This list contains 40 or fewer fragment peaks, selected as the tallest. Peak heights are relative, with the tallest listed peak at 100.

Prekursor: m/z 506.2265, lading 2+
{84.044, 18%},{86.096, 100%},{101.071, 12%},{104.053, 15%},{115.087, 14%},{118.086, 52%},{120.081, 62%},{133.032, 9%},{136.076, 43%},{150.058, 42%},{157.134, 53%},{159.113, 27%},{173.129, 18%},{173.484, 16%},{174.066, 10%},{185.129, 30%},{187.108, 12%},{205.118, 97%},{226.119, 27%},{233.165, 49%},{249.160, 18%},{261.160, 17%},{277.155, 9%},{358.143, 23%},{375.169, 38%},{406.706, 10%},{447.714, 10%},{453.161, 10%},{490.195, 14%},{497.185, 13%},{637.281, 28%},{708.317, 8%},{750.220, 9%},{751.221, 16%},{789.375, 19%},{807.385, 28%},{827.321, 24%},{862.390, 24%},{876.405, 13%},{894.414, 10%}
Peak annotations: y1 150.058 | y3 375.169 | y4 490.195 | y7 827.321 | b2 185.129 | b6 637.281 | b8 862.390 | y3-NH3 358.143 | a2 157.134 | int. PQ 226.119 | int. SSYD 453.161 | immonium Q-NH3 84.044 | immonium L/I 86.096 | immonium Q 101.071 | immonium M 104.053 | immonium Y 136.076
Interpretation: ALSSYDPQM (confidence 99%)
Molecular formula: C43H66N10O16S; Calculated monoisotopic mass: 1010.4379 Da; Explained intensity: 48%; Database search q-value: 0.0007; Taxon: Homo sapiens

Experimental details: The origin of the sample is Homo sapiens. Sample conditions: run type: fraction series; strain: SK-N-MC expressing HLA-A*02:01; material: cells; health: Ewing sarcoma; treatment: interferon gamma; dose: 100 IU/mL; time: 24 h; extract: HLA class I peptides (bb7.2 immunoprecipitation); fraction: 5. The experiment did not involve protease digestion of the sample. The instrument was Orbitrap Fusion, and the fragmentation method was HCD.